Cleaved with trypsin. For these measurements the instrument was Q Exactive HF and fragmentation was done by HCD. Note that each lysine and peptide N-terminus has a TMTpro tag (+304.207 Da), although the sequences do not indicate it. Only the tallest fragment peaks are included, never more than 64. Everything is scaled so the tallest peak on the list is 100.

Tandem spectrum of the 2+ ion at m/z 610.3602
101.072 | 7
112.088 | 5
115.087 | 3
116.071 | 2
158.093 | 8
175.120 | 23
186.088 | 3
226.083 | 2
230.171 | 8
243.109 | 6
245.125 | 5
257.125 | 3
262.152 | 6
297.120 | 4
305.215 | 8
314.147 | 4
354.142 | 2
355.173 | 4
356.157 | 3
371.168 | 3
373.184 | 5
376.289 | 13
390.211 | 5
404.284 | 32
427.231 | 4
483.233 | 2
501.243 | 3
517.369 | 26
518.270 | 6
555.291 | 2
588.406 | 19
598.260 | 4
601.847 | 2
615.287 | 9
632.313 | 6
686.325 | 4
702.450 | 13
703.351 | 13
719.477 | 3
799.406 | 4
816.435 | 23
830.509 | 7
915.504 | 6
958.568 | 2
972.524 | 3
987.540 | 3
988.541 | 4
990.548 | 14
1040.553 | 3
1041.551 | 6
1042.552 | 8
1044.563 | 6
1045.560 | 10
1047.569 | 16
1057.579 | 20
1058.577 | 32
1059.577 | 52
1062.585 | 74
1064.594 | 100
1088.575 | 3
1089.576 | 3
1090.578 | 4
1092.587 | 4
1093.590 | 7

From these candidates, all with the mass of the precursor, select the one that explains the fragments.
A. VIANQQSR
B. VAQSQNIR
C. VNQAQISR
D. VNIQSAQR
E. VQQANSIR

A, i.e. VIANQQSR. Matched b and y ions: 13 for A, 3 for B, 5 for C, 3 for D and 3 for E.

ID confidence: 99%
Fragment ions: {"175.120": "y1", "262.152": "y2", "390.211": "y3", "518.270": "y4", "632.313": "y5", "703.351": "y6", "816.435": "y7", "404.284": "b1", "517.369": "b2", "588.406": "b3", "702.450": "b4", "830.509": "b5", "958.568": "b6", "158.093": "y1-NH3", "245.125": "y2-NH3", "373.184": "y3-NH3", "501.243": "y4-NH3", "615.287": "y5-NH3", "686.325": "y6-NH3", "799.406": "y7-NH3", "376.289": "a1", "601.847": "parent-NH3^2", "314.147": "ANQ internal", "371.168": "NQQ internal", "427.231": "IANQ internal", "101.072": "immonium Q", "112.088": "immonium R-NH3", "305.215": "cleaved tag"}